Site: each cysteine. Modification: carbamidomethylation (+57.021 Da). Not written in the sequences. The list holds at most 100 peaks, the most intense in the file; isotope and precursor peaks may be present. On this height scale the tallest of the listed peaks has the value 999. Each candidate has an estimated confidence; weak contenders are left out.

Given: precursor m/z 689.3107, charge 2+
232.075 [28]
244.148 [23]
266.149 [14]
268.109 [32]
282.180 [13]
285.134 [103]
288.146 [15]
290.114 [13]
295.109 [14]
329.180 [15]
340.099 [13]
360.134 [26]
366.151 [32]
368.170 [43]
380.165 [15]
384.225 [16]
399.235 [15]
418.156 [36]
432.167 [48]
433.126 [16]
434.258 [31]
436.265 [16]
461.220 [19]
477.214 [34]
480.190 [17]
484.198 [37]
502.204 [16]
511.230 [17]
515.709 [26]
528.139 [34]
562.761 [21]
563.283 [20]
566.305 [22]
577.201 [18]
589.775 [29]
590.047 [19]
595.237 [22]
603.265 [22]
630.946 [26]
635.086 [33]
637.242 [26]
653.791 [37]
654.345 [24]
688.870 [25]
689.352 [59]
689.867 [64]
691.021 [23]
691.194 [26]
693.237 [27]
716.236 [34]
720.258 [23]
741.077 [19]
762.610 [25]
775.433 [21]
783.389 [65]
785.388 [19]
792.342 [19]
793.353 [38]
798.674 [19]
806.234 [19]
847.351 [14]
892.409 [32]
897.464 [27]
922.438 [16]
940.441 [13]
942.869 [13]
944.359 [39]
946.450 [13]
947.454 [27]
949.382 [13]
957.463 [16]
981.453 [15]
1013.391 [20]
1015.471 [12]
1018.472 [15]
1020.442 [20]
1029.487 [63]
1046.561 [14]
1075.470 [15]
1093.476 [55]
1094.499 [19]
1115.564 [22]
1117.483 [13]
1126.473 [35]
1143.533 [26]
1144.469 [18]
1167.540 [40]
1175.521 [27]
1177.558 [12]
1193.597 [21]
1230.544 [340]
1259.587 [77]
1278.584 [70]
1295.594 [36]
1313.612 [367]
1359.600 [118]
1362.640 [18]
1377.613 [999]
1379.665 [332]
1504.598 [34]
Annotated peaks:
- 434.258: y4
- 654.345: y6
- 783.389: y7
- 946.450: y8
- 1093.476: y9
- 1230.544: y10
- 285.134: b2
- 432.167: b3
- 595.237: b4
- 944.359: b7
- 1144.469: b9
- 1029.487: y9-64
- 1075.470: y9-18
- 368.170: b3-64
- 1013.391: b8-18
- 1126.473: b9-18
- 1377.613: prec
Top candidate: FHM(+15.99)YEGYSLSK
Match confidence: 0.99
Also possible: none
Modified residues: oxidation on M3
Calculated monoisotopic mass: 1376.6071 Da
Explained intensity: 41%
Bond coverage: 7 of 10
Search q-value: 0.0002
Observed mass: 1376.607 Da
Residues the ladder does not order: G6-Y7, S8-L9, S10-K11

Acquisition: The sample under study is from Mus musculus. The study examines the role of Lima1 in mouse embryos and pluripotent stem cells, including its control by the naive pluripotency circuit and its function in membrane blebbing and mitochondrial energetics. This proteomics dataset identifies potential Lima1 interactors by proximity-dependent biotinylation followed by enrichment of biotinylated peptides. Protein digestion was performed with trypsin. These spectra were measured on timsTOF Pro. Multiply charged fragments may be listed at their singly charged m/z, since the data were charge-deconvoluted.